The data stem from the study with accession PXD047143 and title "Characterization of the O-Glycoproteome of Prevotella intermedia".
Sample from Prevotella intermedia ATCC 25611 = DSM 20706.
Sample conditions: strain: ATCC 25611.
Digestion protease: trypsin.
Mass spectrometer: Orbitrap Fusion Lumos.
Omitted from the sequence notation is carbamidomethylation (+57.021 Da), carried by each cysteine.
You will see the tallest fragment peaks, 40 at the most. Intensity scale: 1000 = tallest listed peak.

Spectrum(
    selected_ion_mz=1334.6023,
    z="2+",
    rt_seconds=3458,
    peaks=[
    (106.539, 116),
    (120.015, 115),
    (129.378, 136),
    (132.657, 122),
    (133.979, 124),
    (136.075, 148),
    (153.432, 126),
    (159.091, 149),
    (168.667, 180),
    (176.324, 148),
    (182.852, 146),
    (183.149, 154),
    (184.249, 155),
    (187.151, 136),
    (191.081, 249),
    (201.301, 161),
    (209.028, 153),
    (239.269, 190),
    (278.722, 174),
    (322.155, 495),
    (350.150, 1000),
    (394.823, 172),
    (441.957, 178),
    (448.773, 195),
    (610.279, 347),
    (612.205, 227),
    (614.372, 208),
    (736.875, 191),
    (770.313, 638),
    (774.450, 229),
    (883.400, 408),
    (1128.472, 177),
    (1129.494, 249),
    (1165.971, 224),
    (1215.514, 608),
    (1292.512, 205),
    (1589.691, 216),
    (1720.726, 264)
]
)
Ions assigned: 136.075 Y immonium | 159.091 W immonium | 322.155 a_2 | 350.150 b_2 | 610.279 y_5 | 770.313 y_6 | 883.400 y_7 | 1128.472 y_9 | 1215.514 y_10 | 1589.691 y_13 | 1720.726 y_14
Proposed sequence: YWITQGQAMFNLSNMLCGYNEK, 0.90
PTMs: only the fixed ones | Calculated mass: 2667.1920 Da | Error: -0.7 ppm | Matched intensity: 49% | Backbone bonds with an ion: 8 of 21 | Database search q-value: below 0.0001 | From protein: Cell envelope biogenesis protein OmpA (CLI71_03595, A0A2A6EGI4) | Precursor neutral mass: 2667.190 Da | Order not shown by the fragments: Y1-W2, I3-A8, F10-L12, N14-M15, G18-K22